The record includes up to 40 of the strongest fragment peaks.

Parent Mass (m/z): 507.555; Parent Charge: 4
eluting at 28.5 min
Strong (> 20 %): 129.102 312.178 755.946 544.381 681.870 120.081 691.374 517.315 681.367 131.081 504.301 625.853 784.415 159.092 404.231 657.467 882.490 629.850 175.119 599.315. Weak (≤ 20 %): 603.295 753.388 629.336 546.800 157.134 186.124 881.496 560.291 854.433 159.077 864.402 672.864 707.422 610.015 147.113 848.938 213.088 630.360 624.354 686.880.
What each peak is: 147.113 is y1 +K; 544.381 is y5; 657.467 is y6 +I; 707.422 is y13^2; 755.946 is y14^2 +P; 504.301 is y14^3; 404.231 is b4; 517.315 is b5 +L; 629.336 is b12^2; 129.102 is y1-18; 120.081 is Imm-F
Peptide: KAFGLPDDEKGVLIGKVLK, probability 90%
PTMs: none | Formula: C94H159N23O26 | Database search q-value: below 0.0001 | Residues the ladder does not order: K1-G4, D7-V12, G15-L18

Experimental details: Sampled organism(s): Akkermansia muciniphila ATCC BAA-835. The sample: strain: MucT (ATCC BAA-835); material: cells; medium: basal medium; treatment: vehicle control; time: 21 h. The proteins underwent trypsin digestion. Instrument: Orbitrap Exploris 480, HCD.